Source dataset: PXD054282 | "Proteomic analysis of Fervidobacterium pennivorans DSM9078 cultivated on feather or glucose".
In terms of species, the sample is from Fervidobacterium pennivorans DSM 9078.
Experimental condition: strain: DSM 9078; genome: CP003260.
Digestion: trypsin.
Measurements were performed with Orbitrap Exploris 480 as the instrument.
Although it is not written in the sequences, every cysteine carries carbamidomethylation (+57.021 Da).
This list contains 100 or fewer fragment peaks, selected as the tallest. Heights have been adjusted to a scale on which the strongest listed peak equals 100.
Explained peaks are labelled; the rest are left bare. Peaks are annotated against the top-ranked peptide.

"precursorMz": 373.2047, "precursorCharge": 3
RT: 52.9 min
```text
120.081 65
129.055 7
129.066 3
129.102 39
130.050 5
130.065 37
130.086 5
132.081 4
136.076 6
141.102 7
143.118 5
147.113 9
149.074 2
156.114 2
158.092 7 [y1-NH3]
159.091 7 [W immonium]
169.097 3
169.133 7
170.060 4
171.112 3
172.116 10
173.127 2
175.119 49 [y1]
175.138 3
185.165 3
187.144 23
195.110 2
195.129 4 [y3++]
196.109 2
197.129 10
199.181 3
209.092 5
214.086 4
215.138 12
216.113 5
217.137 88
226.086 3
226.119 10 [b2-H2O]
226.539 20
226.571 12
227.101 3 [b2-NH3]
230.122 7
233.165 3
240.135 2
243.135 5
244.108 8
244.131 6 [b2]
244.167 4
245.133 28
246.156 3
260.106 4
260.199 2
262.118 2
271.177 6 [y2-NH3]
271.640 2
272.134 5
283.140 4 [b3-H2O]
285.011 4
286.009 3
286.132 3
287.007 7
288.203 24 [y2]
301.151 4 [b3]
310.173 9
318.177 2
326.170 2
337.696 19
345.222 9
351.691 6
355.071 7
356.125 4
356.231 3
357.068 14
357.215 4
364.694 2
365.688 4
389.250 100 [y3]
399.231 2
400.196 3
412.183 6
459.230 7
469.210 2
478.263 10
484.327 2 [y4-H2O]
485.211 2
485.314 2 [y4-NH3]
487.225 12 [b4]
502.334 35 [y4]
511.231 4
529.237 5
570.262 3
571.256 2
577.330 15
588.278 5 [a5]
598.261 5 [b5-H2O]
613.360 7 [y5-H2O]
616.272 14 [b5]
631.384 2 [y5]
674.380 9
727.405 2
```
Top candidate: DKGWEITIR (0.99)
Precursor mass error: -0.4 ppm
Matched intensity: 32%
Neutral mass: 1116.592 Da